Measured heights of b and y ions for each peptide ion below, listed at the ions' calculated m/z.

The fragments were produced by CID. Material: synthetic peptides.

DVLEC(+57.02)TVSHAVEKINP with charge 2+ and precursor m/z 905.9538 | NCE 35
• 328.187: 1 (b3+)
• 343.198: 1 (y3+)
• 454.253: 1 (y8++)
• 457.229: 1 (b4+)
• 471.293: 2 (y4+)
• 521.237: 1 (b9++)
• 547.304: 1 (y10++)
• 556.756: 1 (b10++)
• 600.335: 2 (y5+)
• 606.290: 1 (b11++)
• 617.260: 1 (b5+)
• 670.811: 1 (b12++)
• 677.843: 1 (y12++)
• 699.404: 1 (y6+)
• 718.308: 1 (b6+)
• 734.859: 3 (b13++)
• 742.364: 1 (y13++)
• 770.441: 2 (y7+)
• 791.401: 23 (b14++)
• 798.906: 2 (y14++)
• 817.376: 2 (b7+)
• 848.422: 100 (b15++)
• 848.440: 100 (y15++)
• 994.532: 3 (y9+)
• 1041.467: 1 (b9+)
• 1093.600: 1 (y10+)
• 1112.504: 4 (b10+)
• 1194.648: 1 (y11+)
• 1211.573: 17 (b11+)
• 1340.615: 17 (b12+)
• 1354.678: 1 (y12+)
• 1468.710: 4 (b13+)
• 1483.721: 1 (y13+)
• 1581.794: 1 (b14+)
• 1596.805: 1 (y14+)
• 1695.837: 1 (b15+)
• 1695.873: 1 (y15+)

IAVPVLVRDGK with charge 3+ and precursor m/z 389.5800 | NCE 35
• 147.113: 1 (y1+)
• 185.128: 29 (b2+)
• 204.134: 10 (y2+)
• 284.197: 13 (b3+)
• 319.161: 1 (y3+)
• 344.211: 1 (y6++)
• 381.250: 2 (b4+)
• 393.745: 1 (y7++)
• 424.789: 1 (b8++)
• 442.272: 100 (y8++)
• 482.303: 10 (b9++)
• 491.806: 100 (y9++)
• 510.814: 1 (b10++)
• 527.324: 76 (y10++)
• 574.331: 1 (y5+)
• 593.402: 1 (b6+)
• 687.415: 1 (y6+)
• 786.483: 1 (y7+)
• 883.536: 1 (y8+)

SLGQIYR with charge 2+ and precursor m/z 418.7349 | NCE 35
• 175.119: 2 (y1+)
• 201.123: 26 (b2+)
• 258.145: 2 (b3+)
• 290.166: 1 (y4++)
• 318.677: 2 (y5++)
• 338.182: 10 (y2+)
• 375.219: 2 (y6++)
• 386.203: 6 (b4+)
• 451.266: 12 (y3+)
• 499.287: 4 (b5+)
• 579.325: 5 (y4+)
• 636.346: 100 (y5+)
• 662.351: 2 (b6+)
• 749.430: 1 (y6+)

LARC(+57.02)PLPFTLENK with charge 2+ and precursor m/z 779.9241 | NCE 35
• 261.156: 11 (y2+)
• 341.230: 6 (b3+)
• 356.202: 1 (b6++)
• 376.203: 10 (y6++)
• 390.198: 5 (y3+)
• 478.263: 3 (b8++)
• 481.271: 1 (y8++)
• 501.260: 9 (b4+)
• 503.282: 9 (y4+)
• 528.787: 5 (b9++)
• 529.798: 2 (y9++)
• 585.329: 3 (b10++)
• 598.313: 2 (b5+)
• 604.330: 9 (y5+)
• 687.864: 16 (y11++)
• 706.871: 13 (b12++)
• 711.397: 100 (b6+)
• 723.382: 9 (y12++)
• 751.398: 11 (y6+)
• 808.450: 2 (b7+)
• 848.451: 59 (y7+)
• 955.518: 20 (b8+)
• 961.535: 6 (y8+)
• 1056.566: 13 (b9+)
• 1058.588: 14 (y9+)
• 1169.650: 17 (b10+)
• 1218.619: 7 (y10+)
• 1298.693: 39 (b11+)
• 1374.720: 1 (y11+)
• 1412.735: 11 (b12+)

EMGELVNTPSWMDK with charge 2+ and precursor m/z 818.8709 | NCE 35
• 261.090: 2 (b2+)
• 262.140: 10 (y2+)
• 318.112: 5 (b3+)
• 393.180: 16 (y3+)
• 432.700: 1 (y7++)
• 447.154: 9 (b4+)
• 489.721: 3 (y8++)
• 539.255: 3 (y9++)
• 560.238: 35 (b5+)
• 579.260: 16 (y4+)
• 659.307: 100 (b6+)
• 660.319: 15 (y11++)
• 666.292: 12 (y5+)
• 688.829: 13 (y12++)
• 754.350: 6 (y13++)
• 763.344: 60 (y6+)
• 773.350: 39 (b7+)
• 864.392: 25 (y7+)
• 874.398: 15 (b8+)
• 971.450: 9 (b9+)
• 978.435: 70 (y8+)
• 1058.482: 12 (b10+)
• 1077.503: 35 (y9+)
• 1190.587: 19 (y10+)
• 1244.562: 7 (b11+)
• 1319.630: 8 (y11+)
• 1375.602: 5 (b12+)
• 1376.651: 8 (y12+)
• 1490.629: 11 (b13+)

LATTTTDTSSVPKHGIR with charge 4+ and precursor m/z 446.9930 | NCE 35
• 161.433: 1 (y4+++)
• 173.116: 1 (y3++)
• 175.119: 2 (y1+)
• 185.128: 14 (b2+)
• 204.131: 1 (y5+++)
• 236.482: 1 (y6+++)
• 241.645: 2 (y4++)
• 269.505: 1 (y7+++)
• 286.176: 6 (b3+)
• 288.203: 1 (y2+)
• 298.515: 2 (y8+++)
• 305.693: 1 (y5++)
• 327.526: 9 (y9+++)
• 345.224: 2 (y3+)
• 354.219: 18 (y6++)
• 361.209: 16 (y10+++)
• 399.551: 6 (y11+++)
• 403.753: 4 (y7++)
• 447.269: 1 (y8++)
• 466.916: 8 (y13+++)
• 482.283: 4 (y4+)
• 488.271: 3 (b5+)
• 490.785: 26 (y9++)
• 500.599: 7 (y14+++)
• 534.281: 100 (y15+++)
• 537.618: 1 (b16+++)
• 541.309: 17 (y10++)
• 557.960: 4 (y16+++)
• 589.319: 1 (b6+)
• 598.823: 12 (y11++)
• 610.378: 1 (y5+)
• 649.347: 9 (y12++)
• 652.341: 1 (b13++)
• 699.870: 18 (y13++)
• 704.346: 1 (b7+)
• 707.431: 2 (y6+)
• 750.394: 2 (y14++)
• 805.394: 1 (b8+)
• 806.500: 1 (y7+)
• 979.458: 1 (b10+)
• 980.564: 1 (y9+)

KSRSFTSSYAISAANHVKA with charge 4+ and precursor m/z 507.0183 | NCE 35
• 152.097: 1 (y4+++)
• 153.761: 1 (b4+++)
• 159.113: 2 (y3++)
• 190.112: 1 (y5+++)
• 216.134: 1 (b2+)
• 218.150: 15 (y2+)
• 230.137: 2 (b4++)
• 284.664: 9 (y5++)
• 294.487: 1 (b8+++)
• 303.672: 6 (b5++)
• 304.175: 6 (y9+++)
• 317.218: 13 (y3+)
• 320.182: 13 (y6++)
• 327.854: 4 (y10+++)
• 348.842: 4 (b9+++)
• 354.195: 8 (b6++)
• 355.701: 15 (y7++)
• 372.235: 8 (b3+)
• 372.521: 8 (b10+++)
• 382.208: 10 (y11+++)
• 397.711: 7 (b7++)
• 399.217: 50 (y8++)
• 410.216: 8 (b11+++)
• 411.219: 16 (y12+++)
• 440.230: 16 (y13+++)
• 441.227: 39 (b8++)
• 454.277: 20 (y4+)
• 455.759: 28 (y9++)
• 459.267: 6 (b4+)
• 462.905: 30 (b13+++)
• 486.584: 37 (b14+++)
• 491.277: 56 (y10++)
• 522.759: 27 (b9++)
• 524.599: 6 (b15+++)
• 558.278: 100 (b10++)
• 568.320: 44 (y5+)
• 570.285: 47 (b16+++)
• 572.809: 19 (y11++)
• 603.308: 32 (b17+++)
• 606.336: 20 (b5+)
• 614.820: 48 (b11++)
• 616.325: 36 (y12++)
• 639.357: 72 (y6+)
• 646.006: 54 (b18+++)
• 658.336: 35 (b12++)
• 659.841: 36 (y13++)
• 693.854: 32 (b13++)
• 707.383: 18 (b6+)
• 710.365: 41 (y14++)
• 710.394: 41 (y7+)
• 729.373: 8 (b14++)
• 786.394: 16 (b15++)
• 794.416: 2 (b7+)
• 797.426: 60 (y8+)
• 827.415: 3 (y16++)
• 854.924: 3 (b16++)
• 881.448: 3 (b8+)
• 904.458: 6 (b17++)
• 905.466: 1 (y17++)
• 910.510: 5 (y9+)
• 981.548: 1 (y10+)
• 1115.548: 2 (b10+)

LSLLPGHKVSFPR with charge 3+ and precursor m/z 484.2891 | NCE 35
• 136.589: 1 (y2++)
• 175.119: 20 (y1+)
• 201.123: 14 (b2+)
• 210.124: 1 (y3++)
• 272.172: 2 (y2+)
• 303.174: 1 (y5++)
• 314.207: 10 (b3+)
• 359.716: 1 (b7++)
• 367.221: 10 (y6++)
• 419.240: 5 (y3+)
• 423.763: 2 (b8++)
• 427.292: 13 (b4+)
• 435.751: 6 (y7++)
• 464.262: 10 (y8++)
• 506.272: 6 (y4+)
• 512.788: 98 (y9++)
• 516.814: 75 (b10++)
• 524.344: 3 (b5+)
• 569.330: 64 (y10++)
• 581.366: 1 (b6+)
• 605.341: 6 (y5+)
• 625.872: 99 (y11++)
• 638.874: 78 (b12++)
• 669.388: 100 (y12++)
• 718.425: 5 (b7+)
• 733.436: 3 (y6+)
• 846.520: 1 (b8+)
• 870.494: 1 (y7+)
• 927.516: 1 (y8+)
• 1024.569: 1 (y9+)
• 1032.620: 1 (b10+)

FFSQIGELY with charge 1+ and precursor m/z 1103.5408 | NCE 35
• 382.176: 1 (b3+)
• 424.208: 1 (y3+)
• 481.229: 1 (y4+)
• 510.235: 3 (b4+)
• 594.313: 12 (y5+)
• 623.319: 18 (b5+)
• 680.340: 4 (b6+)
• 722.372: 5 (y6+)
• 809.383: 44 (b7+)
• 809.404: 44 (y7+)
• 922.467: 100 (b8+)
• 956.472: 1 (y8+)

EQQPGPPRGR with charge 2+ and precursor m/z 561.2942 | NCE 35
• 175.119: 5 (y1+)
• 232.140: 11 (y2+)
• 258.108: 7 (b2+)
• 291.677: 4 (y5++)
• 320.188: 2 (y6++)
• 368.714: 60 (y7++)
• 386.167: 10 (b3+)
• 432.744: 9 (y8++)
• 483.220: 10 (b4+)
• 485.294: 4 (y4+)
• 496.773: 100 (y9++)
• 540.241: 11 (b5+)
• 582.347: 9 (y5+)
• 637.294: 1 (b6+)
• 639.369: 5 (y6+)
• 734.347: 1 (b7+)
• 736.421: 39 (y7+)
• 864.480: 2 (y8+)
• 890.448: 9 (b8+)
• 947.469: 8 (b9+)

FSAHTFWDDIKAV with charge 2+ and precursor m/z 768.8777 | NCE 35
• 235.108: 1 (b2+)
• 306.145: 1 (b3+)
• 317.218: 7 (y3+)
• 430.302: 13 (y4+)
• 439.203: 1 (b7++)
• 443.204: 6 (b4+)
• 497.256: 1 (y8++)
• 544.251: 7 (b5+)
• 545.329: 9 (y5+)
• 554.230: 3 (b9++)
• 616.309: 9 (y10++)
• 651.828: 9 (y11++)
• 660.356: 8 (y6+)
• 674.820: 12 (b11++)
• 691.320: 8 (b6+)
• 695.344: 5 (y12++)
• 710.338: 100 (b12++)
• 846.436: 8 (y7+)
• 877.399: 8 (b7+)
• 992.426: 13 (b8+)
• 993.504: 14 (y8+)
• 1094.552: 12 (y9+)
• 1107.453: 37 (b9+)
• 1220.537: 59 (b10+)
• 1231.611: 2 (y10+)
• 1302.648: 1 (y11+)
• 1348.632: 3 (b11+)

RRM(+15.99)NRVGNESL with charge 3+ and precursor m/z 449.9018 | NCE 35
• 132.102: 28 (y1+)
• 157.108: 13 (b2++)
• 219.134: 59 (y2+)
• 230.626: 10 (b3++)
• 287.648: 12 (b4++)
• 313.210: 51 (b2+)
• 348.177: 15 (y3+)
• 365.698: 60 (b5++)
• 387.709: 2 (y7++)
• 415.232: 36 (b6++)
• 444.730: 7 (y8++)
• 460.245: 59 (b3+)
• 462.219: 7 (y4+)
• 500.764: 80 (b8++)
• 519.241: 14 (y5+)
• 565.286: 77 (b9++)
• 574.288: 10 (b4+)
• 596.299: 16 (y10++)
• 608.802: 75 (b10++)
• 618.309: 100 (y6+)
• 730.389: 1 (b5+)
• 774.410: 14 (y7+)
• 886.479: 2 (b7+)
• 888.453: 11 (y8+)
• 1035.489: 7 (y9+)

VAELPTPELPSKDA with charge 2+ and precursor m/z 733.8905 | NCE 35
• 300.155: 17 (b3+)
• 333.177: 2 (y3+)
• 380.198: 1 (y7++)
• 413.239: 20 (b4+)
• 420.209: 2 (y4+)
• 479.248: 1 (y9++)
• 510.292: 1 (b5+)
• 517.262: 49 (y5+)
• 527.774: 7 (y10++)
• 584.316: 11 (y11++)
• 611.340: 10 (b6+)
• 630.346: 12 (y6+)
• 648.838: 12 (y12++)
• 684.356: 4 (y13++)
• 689.367: 12 (b13++)
• 708.393: 1 (b7+)
• 759.388: 1 (y7+)
• 837.435: 10 (b8+)
• 856.441: 23 (y8+)
• 950.519: 41 (b9+)
• 957.489: 3 (y9+)
• 1047.572: 2 (b10+)
• 1054.542: 100 (y10+)
• 1134.604: 2 (b11+)
• 1167.626: 15 (y11+)
• 1262.699: 1 (b12+)
• 1296.668: 3 (y12+)
• 1367.705: 1 (y13+)
• 1377.726: 1 (b13+)

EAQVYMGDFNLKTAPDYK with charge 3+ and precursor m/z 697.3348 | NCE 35
• 201.087: 1 (b2+)
• 213.105: 1 (y3++)
• 297.150: 1 (y5++)
• 310.176: 3 (y2+)
• 329.146: 2 (b3+)
• 411.721: 1 (y7++)
• 425.203: 1 (y3+)
• 428.214: 3 (b4+)
• 468.263: 1 (y8++)
• 522.256: 2 (y4+)
• 525.285: 1 (y9++)
• 591.277: 3 (b5+)
• 593.293: 1 (y5+)
• 598.819: 2 (y10++)
• 656.333: 5 (y11++)
• 684.843: 25 (y12++)
• 722.318: 2 (b6+)
• 749.356: 1 (b13++)
• 750.364: 49 (y13++)
• 784.874: 1 (b14++)
• 822.436: 1 (y7+)
• 831.895: 100 (y14++)
• 833.401: 4 (b15++)
• 881.429: 25 (y15++)
• 890.914: 1 (b16++)
• 894.366: 1 (b8+)
• 935.520: 1 (y8+)
• 945.459: 4 (y16++)
• 972.446: 2 (b17++)
• 980.977: 1 (y17++)
• 1041.435: 1 (b9+)
• 1049.563: 1 (y9+)
• 1155.478: 1 (b10+)
• 1196.631: 1 (y10+)
• 1268.562: 1 (b11+)
• 1396.657: 1 (b12+)
• 1497.704: 1 (b13+)